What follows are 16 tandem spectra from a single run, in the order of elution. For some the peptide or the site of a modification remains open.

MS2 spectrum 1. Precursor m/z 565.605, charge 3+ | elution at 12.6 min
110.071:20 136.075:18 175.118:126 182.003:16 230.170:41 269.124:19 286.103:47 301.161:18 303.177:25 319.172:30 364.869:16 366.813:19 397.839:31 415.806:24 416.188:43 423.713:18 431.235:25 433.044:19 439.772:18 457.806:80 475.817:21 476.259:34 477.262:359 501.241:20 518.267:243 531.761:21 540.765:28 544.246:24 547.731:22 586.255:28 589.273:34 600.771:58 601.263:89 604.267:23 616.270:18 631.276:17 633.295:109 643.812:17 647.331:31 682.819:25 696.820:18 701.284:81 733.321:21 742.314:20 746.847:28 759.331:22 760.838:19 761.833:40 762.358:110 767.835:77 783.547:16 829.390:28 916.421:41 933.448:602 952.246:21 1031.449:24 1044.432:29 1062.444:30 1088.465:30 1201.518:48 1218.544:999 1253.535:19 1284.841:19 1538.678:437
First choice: [TMTpro]-GDP[Oxidation]GDSGRDSQQR [75%]
Marked peaks:
| m/z | ion |
|---|---|
| 175.118 | y(1) |
| 286.103 | int. DP[Oxidation]G |
| 301.161 | int. SGR |
| 303.177 | y(2) |
| 416.188 | int. DSGR |
| 423.713 | y(7)²⁺ |
| 431.235 | y(3) |
| 477.262 | b(2) |
| 501.241 | y(4)-NH3 |
| 518.267 | y(4) |
| 531.761 | b(8)²⁺ |
| 544.246 | y(10)-H2O²⁺ |
| 586.255 | int. P[Oxidation]GDSGR |
| 589.273 | b(9)²⁺ |
| 600.771 | y(11)-H2O²⁺ |
| 601.263 | y(11)-NH3²⁺ |
| 616.270 | y(5)-NH3 |
| 633.295 | y(5) |
| 647.331 | b(4) |
| 696.820 | b(11)²⁺ |
| 762.358 | b(5) |
| 829.390 | y(7)-NH3 |
| 916.421 | y(8)-NH3 |
| 933.448 | y(8) |
| 1031.449 | y(9)-NH3 |
| 1088.465 | y(10)-NH3 |
| 1201.518 | y(11)-NH3 |
| 1218.544 | y(11) |

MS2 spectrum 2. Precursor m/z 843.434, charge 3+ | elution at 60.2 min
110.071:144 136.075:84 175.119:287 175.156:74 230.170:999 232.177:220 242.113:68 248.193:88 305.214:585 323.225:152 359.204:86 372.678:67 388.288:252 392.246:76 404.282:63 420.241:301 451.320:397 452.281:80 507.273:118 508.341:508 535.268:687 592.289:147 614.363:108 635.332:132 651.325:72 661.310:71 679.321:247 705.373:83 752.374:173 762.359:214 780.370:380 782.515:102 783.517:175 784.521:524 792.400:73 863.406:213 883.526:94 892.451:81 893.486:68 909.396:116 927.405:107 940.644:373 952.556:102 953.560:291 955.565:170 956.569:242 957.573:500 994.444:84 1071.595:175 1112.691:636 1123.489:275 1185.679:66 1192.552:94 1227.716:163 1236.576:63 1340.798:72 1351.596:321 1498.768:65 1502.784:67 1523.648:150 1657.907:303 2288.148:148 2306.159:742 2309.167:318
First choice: [TMTpro]-DDGSTM[Oxidation]MEIDGDK[TMTpro]GK[TMTpro] isolated at M+1 [98%]
Mods: a TMTpro tag on the N-terminus, oxidation on M6, a TMTpro tag on K13 and a TMTpro tag on K15; Intensity explained: 48%; Protein's organism: Mus musculus; Residues whose order the peaks leave open: M7-E8, G11-D12
Marked peaks:
| m/z | ion |
|---|---|
| 305.214 | cleaved tag |
| 392.246 | a(1) |
| 420.241 | b(1) |
| 451.320 | y(1) |
| 507.273 | a(2) |
| 508.341 | y(2) |
| 535.268 | b(2) |
| 592.289 | b(3) |
| 614.363 | y(6)²⁺ |
| 651.325 | a(4) |
| 661.310 | b(4)-H2O |
| 679.321 | b(4) |
| 752.374 | a(5) |
| 762.359 | b(5)-H2O |
| 780.370 | b(5) |
| 863.406 | b(6)-CH4SO |
| 909.396 | b(6)-H2O |
| 927.405 | b(6) |
| 940.644 | y(3) |
| 994.444 | b(7)-CH4SO |
| 1112.691 | y(5) |
| 1123.489 | b(8)-CH4SO |
| 1227.716 | y(6) |
| 1236.576 | b(9)-CH4SO |
| 1340.798 | y(7) |
| 1351.596 | b(10)-CH4SO |
| 1523.648 | b(12)-CH4SO |

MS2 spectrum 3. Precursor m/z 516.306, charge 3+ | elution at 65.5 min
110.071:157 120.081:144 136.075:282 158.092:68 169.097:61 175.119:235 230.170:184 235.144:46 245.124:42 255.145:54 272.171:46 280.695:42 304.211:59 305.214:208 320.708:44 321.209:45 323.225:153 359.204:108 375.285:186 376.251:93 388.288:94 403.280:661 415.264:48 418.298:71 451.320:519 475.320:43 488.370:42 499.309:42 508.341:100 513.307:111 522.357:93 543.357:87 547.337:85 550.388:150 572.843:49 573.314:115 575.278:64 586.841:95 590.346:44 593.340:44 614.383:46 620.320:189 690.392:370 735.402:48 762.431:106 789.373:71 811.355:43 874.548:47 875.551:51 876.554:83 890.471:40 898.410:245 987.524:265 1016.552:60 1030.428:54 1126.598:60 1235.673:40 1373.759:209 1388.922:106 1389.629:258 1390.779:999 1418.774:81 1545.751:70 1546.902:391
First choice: [TMTpro]-VRPAEPAFLSR [99%]
Mods: a TMTpro tag on the N-terminus; Intensity explained: 26%; Residues whose order the peaks leave open: V1-R2, A4-E5, L9-S10
Marked peaks:
| m/z | ion |
|---|---|
| 120.081 | imm. F |
| 158.092 | y(1)-NH3 |
| 175.119 | y(1) |
| 245.124 | y(2)-NH3 |
| 280.695 | b(2)²⁺ |
| 305.214 | cleaved tag |
| 320.708 | b(3)-NH3²⁺ |
| 513.307 | b(7)²⁺ |
| 543.357 | b(2)-NH3 |
| 586.841 | b(8)²⁺ |
| 593.340 | y(5) |
| 690.392 | y(6) |
| 890.471 | y(8) |
| 987.524 | y(9) |
| 1126.598 | y(10)-NH3 |
| 1546.902 | precursor |

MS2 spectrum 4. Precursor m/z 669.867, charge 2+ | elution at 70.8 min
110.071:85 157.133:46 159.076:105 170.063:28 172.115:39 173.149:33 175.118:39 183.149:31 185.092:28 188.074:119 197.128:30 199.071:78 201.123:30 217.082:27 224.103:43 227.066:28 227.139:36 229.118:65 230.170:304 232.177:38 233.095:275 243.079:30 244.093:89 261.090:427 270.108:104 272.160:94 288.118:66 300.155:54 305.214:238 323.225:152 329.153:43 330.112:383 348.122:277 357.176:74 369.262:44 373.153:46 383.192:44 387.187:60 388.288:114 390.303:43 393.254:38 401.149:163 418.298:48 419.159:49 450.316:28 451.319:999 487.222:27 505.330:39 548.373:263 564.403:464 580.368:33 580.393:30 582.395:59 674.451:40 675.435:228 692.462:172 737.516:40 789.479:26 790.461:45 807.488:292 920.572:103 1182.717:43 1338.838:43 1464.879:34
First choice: MESALDQLK[TMTpro] [99%]
Mods: a TMTpro tag on K9; Intensity explained: 70%; Protein's organism: Mus musculus; Residues whose order the peaks leave open: M1-E2
Marked peaks:
| m/z | ion |
|---|---|
| 159.076 | int. SA |
| 199.071 | int. ES-H2O |
| 201.123 | int. LD-CO |
| 217.082 | int. ES |
| 229.118 | int. LD |
| 233.095 | a(2) |
| 243.079 | b(2)-H2O |
| 244.093 | int. DQ |
| 261.090 | b(2) |
| 270.108 | int. ESA-H2O |
| 272.160 | int. SAL |
| 288.118 | int. ESA |
| 300.155 | int. ALD |
| 305.214 | cleaved tag |
| 330.112 | b(3)-H2O |
| 348.122 | b(3) |
| 357.176 | int. LDQ |
| 387.187 | int. SALD |
| 401.149 | b(4)-H2O |
| 419.159 | b(4) |
| 451.319 | y(1) |
| 564.403 | y(2) |
| 674.451 | y(3)-H2O |
| 675.435 | y(3)-NH3 |
| 692.462 | y(3) |
| 789.479 | y(4)-H2O |
| 790.461 | y(4)-NH3 |
| 807.488 | y(4) |
| 920.572 | y(5) |

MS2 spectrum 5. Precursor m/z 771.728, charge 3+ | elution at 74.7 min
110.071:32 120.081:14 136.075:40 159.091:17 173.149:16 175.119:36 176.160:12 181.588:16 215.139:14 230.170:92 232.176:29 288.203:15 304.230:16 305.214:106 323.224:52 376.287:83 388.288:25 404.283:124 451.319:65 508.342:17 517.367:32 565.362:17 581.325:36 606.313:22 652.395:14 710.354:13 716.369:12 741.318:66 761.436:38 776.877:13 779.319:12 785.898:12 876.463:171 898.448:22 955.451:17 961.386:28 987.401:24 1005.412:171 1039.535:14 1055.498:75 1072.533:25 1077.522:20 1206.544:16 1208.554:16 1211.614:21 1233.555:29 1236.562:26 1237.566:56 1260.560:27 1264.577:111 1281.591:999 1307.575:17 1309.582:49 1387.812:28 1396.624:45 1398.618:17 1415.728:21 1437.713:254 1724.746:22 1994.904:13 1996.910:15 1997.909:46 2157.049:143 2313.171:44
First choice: no peptide assigned

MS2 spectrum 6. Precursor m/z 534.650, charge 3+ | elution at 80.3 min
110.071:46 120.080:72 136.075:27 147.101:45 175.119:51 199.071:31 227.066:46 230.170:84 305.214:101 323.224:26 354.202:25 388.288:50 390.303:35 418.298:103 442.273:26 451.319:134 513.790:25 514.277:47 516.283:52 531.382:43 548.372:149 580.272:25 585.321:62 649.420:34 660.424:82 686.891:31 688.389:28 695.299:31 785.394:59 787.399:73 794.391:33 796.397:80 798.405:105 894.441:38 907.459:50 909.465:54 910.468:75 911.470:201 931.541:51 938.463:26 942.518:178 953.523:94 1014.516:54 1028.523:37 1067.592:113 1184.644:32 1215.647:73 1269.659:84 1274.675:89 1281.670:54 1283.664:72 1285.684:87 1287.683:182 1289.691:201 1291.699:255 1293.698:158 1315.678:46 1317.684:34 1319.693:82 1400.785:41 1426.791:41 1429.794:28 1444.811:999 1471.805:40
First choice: [TMTpro]-IIEVGDTPK[TMTpro], carrying a sodium ion in place of a proton (+21.982 Da) at an undetermined site [90%]
Marked peaks:
| m/z | ion |
|---|---|
| 305.214 | cleaved tag |
| 390.303 | a(1) |
| 418.298 | b(1) |
| 451.319 | y(1) |
| 531.382 | b(2) |
| 548.372 | y(2) |
| 649.420 | y(3) |
| 660.424 | b(3) |
| 942.518 | y(6) |
| 953.523 | b(6) |
| 1184.644 | y(8) |

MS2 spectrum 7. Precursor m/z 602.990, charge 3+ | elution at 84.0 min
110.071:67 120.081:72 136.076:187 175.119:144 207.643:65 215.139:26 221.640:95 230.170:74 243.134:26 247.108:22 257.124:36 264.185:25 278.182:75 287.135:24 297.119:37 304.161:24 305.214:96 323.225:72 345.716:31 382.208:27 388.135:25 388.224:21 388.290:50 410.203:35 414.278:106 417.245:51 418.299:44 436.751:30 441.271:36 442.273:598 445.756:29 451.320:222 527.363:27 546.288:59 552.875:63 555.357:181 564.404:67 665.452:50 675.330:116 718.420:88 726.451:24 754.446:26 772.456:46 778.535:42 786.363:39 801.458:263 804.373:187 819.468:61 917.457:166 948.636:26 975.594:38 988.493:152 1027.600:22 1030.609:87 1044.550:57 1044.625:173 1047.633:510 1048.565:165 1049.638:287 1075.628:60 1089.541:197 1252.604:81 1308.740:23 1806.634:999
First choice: [TMTpro]-HIYTALEEEIER [99%]
Mods: a TMTpro tag on the N-terminus; Intensity explained: 47%; Protein's organism: Mus musculus; Residues whose order the peaks leave open: none
Marked peaks:
| m/z | ion |
|---|---|
| 110.071 | imm. H |
| 136.076 | imm. Y |
| 175.119 | y(1) |
| 215.139 | int. LE-CO |
| 221.640 | b(1)²⁺ |
| 243.134 | int. LE |
| 278.182 | b(2)²⁺ |
| 287.135 | y(2)-NH3 |
| 304.161 | y(2) |
| 305.214 | cleaved tag |
| 388.135 | int. EEE |
| 414.278 | a(1) |
| 417.245 | y(3) |
| 436.751 | b(5)-H2O²⁺ |
| 442.273 | b(1) |
| 445.756 | b(5)²⁺ |
| 527.363 | a(2) |
| 546.288 | y(4) |
| 555.357 | b(2) |
| 675.330 | y(5) |
| 718.420 | b(3) |
| 786.363 | y(6)-H2O |
| 801.458 | b(4)-H2O |
| 804.373 | y(6) |
| 819.468 | b(4) |
| 917.457 | y(7) |
| 988.493 | y(8) |
| 1089.541 | y(9) |
| 1252.604 | y(10) |

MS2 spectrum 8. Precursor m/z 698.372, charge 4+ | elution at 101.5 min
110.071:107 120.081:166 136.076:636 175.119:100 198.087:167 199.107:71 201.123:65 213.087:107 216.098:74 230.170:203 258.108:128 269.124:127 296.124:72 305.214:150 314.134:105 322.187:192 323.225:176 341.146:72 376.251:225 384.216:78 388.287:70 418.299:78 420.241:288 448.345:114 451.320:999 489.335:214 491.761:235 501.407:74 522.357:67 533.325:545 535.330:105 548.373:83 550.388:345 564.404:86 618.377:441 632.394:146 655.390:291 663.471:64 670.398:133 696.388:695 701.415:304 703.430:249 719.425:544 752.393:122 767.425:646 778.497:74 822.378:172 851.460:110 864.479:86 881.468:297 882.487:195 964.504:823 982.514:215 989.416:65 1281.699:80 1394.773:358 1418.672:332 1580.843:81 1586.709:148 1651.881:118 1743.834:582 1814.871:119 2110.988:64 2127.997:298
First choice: [TMTpro]-AIETYQEAADLPDAPTDLVK[TMTpro], carrying a sodium ion in place of a proton (+21.982 Da) at an undetermined site [90%]
Protein's organism: Mus musculus
Marked peaks:
| m/z | ion |
|---|---|
| 136.076 | imm. Y |
| 199.107 | int. PT |
| 258.108 | int. QE |
| 296.124 | int. PTD-H2O |
| 305.214 | cleaved tag |
| 314.134 | int. PTD |
| 376.251 | b(1) |
| 451.320 | y(1) |
| 489.335 | b(2) |
| 550.388 | y(2) |
| 618.377 | b(3) |
| 663.471 | y(3) |
| 701.415 | b(4)-H2O |
| 719.425 | b(4) |
| 778.497 | y(4) |
| 864.479 | b(5)-H2O |
| 882.487 | b(5) |
| 1281.699 | y(9) |
| 1394.773 | y(10) |
| 1580.843 | y(12) |
| 1651.881 | y(13) |
| 1743.834 | b(13) |
| 1814.871 | b(14) |
| 2110.988 | b(17)-NH3 |
| 2127.997 | b(17) |

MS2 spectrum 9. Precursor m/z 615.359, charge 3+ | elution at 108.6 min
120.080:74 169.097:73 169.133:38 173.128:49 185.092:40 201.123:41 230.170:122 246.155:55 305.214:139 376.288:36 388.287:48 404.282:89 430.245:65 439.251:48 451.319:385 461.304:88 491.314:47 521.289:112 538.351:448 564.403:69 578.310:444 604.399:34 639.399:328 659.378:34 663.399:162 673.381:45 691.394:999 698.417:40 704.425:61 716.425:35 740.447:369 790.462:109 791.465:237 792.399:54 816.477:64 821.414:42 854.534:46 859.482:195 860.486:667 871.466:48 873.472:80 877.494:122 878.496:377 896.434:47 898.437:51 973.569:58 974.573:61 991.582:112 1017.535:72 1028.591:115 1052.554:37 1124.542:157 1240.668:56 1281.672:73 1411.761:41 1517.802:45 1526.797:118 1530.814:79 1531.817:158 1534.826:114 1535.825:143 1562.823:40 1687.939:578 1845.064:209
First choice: [TMTpro]-VSLPDVDLDLK[TMTpro] and a sodium ion in place of a proton (+21.982 Da), position not fixed by the fragments [40%]
Marked peaks:
| m/z | ion |
|---|---|
| 305.214 | cleaved tag |
| 376.288 | a(1) |
| 404.282 | b(1) |
| 451.319 | y(1) |
| 491.314 | b(2) |
| 564.403 | y(2) |
| 604.399 | b(3) |
| 816.477 | b(5) |
| 1028.591 | y(6) |
| 1052.554 | b(7) |
| 1240.668 | y(8) |

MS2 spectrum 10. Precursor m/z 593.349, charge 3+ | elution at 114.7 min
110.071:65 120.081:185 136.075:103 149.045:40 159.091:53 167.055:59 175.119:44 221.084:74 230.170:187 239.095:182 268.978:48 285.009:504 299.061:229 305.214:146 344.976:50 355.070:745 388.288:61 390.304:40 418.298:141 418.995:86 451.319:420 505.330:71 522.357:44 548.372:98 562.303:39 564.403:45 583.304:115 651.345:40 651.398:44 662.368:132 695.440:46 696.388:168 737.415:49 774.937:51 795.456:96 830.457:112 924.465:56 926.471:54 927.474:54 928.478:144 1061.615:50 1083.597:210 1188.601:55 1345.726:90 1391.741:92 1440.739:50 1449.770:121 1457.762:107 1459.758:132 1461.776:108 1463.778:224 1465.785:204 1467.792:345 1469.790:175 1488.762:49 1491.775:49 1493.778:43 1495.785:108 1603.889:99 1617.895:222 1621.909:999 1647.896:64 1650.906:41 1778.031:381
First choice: [TMTpro]-LSQILSDFPK[TMTpro] plus a sodium ion in place of a proton (+21.982 Da), site not determined [40%]
Marked peaks:
| m/z | ion |
|---|---|
| 120.081 | imm. F |
| 305.214 | cleaved tag |
| 390.304 | a(1) |
| 418.298 | b(1) |
| 451.319 | y(1) |
| 505.330 | b(2) |
| 548.372 | y(2) |
| 695.440 | y(3) |
| 1083.597 | b(7) |
| 1778.031 | precursor |

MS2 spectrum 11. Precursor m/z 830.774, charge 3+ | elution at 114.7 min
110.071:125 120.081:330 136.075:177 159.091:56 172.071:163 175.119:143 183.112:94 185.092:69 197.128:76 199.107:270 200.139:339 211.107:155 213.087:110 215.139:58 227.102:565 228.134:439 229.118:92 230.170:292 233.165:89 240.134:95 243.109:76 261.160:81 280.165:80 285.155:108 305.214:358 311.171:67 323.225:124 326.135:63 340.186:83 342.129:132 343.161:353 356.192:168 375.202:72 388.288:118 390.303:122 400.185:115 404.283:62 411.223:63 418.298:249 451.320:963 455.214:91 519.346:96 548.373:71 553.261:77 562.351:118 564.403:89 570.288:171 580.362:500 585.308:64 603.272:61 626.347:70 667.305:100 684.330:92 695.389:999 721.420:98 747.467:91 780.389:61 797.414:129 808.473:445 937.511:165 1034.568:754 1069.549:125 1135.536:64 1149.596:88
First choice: NLDVGANIFIGNLDPEIDEK[TMTpro] [99%]
Mods: a TMTpro tag on K20; Intensity explained: 76%; Protein's organism: Mus musculus; Residues whose order the peaks leave open: N1-L2, V4-A6, F9-L13
Marked peaks:
| m/z | ion |
|---|---|
| 120.081 | imm. F |
| 172.071 | int. GN |
| 185.092 | int. DP-CO |
| 199.107 | int. PE-CO |
| 200.139 | a(2) |
| 211.107 | b(2)-NH3 |
| 213.087 | int. DP |
| 227.102 | int. PE |
| 228.134 | b(2) |
| 229.118 | int. LD |
| 233.165 | int. IF-CO |
| 243.109 | int. GAN |
| 261.160 | int. IF |
| 285.155 | int. IGN |
| 305.214 | cleaved tag |
| 326.135 | b(3)-NH3 |
| 340.186 | int. PEI |
| 342.129 | int. DPE |
| 343.161 | b(3) |
| 356.192 | int. GANI |
| 375.202 | int. NIF |
| 400.185 | int. GNLD |
| 451.320 | y(1) |
| 455.214 | int. LDPE |
| 553.261 | b(6)-NH3 |
| 562.351 | y(2)-H2O |
| 570.288 | b(6) |
| 580.362 | y(2) |
| 667.305 | b(7)-NH3 |
| 684.330 | b(7) |
| 695.389 | y(3) |
| 780.389 | b(8)-NH3 |
| 797.414 | b(8) |
| 808.473 | y(4) |
| 937.511 | y(5) |
| 1034.568 | y(6) |
| 1149.596 | y(7) |

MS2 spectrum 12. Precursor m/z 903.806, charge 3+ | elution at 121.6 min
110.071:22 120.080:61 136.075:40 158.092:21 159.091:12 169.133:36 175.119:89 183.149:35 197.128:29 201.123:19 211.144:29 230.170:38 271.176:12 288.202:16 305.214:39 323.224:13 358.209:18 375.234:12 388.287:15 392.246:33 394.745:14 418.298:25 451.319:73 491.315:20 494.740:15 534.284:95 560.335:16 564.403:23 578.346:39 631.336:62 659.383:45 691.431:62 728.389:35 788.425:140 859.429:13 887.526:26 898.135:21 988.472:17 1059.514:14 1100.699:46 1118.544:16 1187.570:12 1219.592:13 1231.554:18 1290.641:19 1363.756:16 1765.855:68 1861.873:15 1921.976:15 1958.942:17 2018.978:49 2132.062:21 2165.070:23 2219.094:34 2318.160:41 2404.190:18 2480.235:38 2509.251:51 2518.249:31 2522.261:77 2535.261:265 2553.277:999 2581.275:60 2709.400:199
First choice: no peptide assigned

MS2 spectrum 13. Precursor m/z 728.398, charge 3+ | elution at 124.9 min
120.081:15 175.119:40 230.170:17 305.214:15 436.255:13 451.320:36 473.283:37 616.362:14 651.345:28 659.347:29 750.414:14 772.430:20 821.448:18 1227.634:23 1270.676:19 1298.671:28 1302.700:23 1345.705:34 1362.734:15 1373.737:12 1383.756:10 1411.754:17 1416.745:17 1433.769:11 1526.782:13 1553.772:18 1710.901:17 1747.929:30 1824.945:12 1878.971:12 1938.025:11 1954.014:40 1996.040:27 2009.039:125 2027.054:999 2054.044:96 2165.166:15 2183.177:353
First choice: unidentified

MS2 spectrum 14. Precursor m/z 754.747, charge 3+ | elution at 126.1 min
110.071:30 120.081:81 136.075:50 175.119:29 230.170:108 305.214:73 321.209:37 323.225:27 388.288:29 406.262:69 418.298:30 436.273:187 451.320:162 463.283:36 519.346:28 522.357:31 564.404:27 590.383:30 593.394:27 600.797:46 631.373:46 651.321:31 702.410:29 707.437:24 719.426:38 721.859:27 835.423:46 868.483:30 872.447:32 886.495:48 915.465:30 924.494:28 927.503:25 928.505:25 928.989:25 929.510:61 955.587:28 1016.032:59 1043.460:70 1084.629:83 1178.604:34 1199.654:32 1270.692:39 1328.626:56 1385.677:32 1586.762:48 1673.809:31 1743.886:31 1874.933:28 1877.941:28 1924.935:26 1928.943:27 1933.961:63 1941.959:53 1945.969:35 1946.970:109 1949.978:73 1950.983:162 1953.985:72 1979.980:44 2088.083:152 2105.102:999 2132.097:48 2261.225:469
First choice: unknown

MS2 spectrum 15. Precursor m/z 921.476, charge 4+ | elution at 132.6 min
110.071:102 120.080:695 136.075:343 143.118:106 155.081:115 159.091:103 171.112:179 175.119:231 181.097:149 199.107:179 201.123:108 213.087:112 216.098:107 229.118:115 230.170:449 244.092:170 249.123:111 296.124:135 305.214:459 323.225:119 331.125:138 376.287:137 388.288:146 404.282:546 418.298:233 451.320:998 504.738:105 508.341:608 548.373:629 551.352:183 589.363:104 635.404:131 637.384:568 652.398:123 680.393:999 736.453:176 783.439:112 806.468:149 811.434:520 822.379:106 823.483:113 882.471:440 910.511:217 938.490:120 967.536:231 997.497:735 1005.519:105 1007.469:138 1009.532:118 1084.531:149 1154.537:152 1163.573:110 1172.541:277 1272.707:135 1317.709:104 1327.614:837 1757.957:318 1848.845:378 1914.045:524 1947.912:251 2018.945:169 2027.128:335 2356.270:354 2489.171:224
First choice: unassigned

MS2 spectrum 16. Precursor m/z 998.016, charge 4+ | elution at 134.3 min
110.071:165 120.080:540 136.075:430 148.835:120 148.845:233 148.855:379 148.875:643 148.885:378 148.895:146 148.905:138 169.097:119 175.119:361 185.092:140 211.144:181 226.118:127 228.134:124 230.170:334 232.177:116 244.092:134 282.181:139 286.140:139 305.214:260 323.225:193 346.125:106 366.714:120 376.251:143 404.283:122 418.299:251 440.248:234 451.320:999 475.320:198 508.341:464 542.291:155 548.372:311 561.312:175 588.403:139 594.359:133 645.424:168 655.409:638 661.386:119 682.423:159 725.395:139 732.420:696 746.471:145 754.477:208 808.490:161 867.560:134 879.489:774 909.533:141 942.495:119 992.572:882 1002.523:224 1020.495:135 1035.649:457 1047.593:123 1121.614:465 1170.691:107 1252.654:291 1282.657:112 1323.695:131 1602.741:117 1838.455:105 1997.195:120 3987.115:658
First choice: [TMTpro]-INEAFIEMATTEDAQAAVDYYTTTPALVFGK[TMTpro] [90%]
Mods: a TMTpro tag on the N-terminus and a TMTpro tag on K31; Intensity explained: 50%; Residues whose order the peaks leave open: N2-E3, T10-T24, P25-A26
Marked peaks:
| m/z | ion |
|---|---|
| 120.080 | imm. F |
| 136.075 | imm. Y |
| 169.097 | int. PA |
| 244.092 | int. NE |
| 282.181 | int. PAL |
| 286.140 | int. AVD |
| 305.214 | cleaved tag |
| 346.125 | int. TED |
| 418.299 | b(1) |
| 451.320 | y(1) |
| 508.341 | y(2) |
| 655.409 | y(3) |
| 661.386 | b(3) |
| 732.420 | b(4) |
| 754.477 | y(4) |
| 867.560 | y(5) |
| 879.489 | b(5) |
| 992.572 | b(6) |
| 1035.649 | y(7) |
| 1121.614 | b(7) |
| 1252.654 | b(8) |
| 1323.695 | b(9) |

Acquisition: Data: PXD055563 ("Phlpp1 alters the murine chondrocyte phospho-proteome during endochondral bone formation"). Sample organism: Mus musculus. The sample: material: chondrocytes; extract: total protein (unenriched); fraction: 06. The proteins had been digested by trypsin. The data come from Orbitrap Fusion Lumos.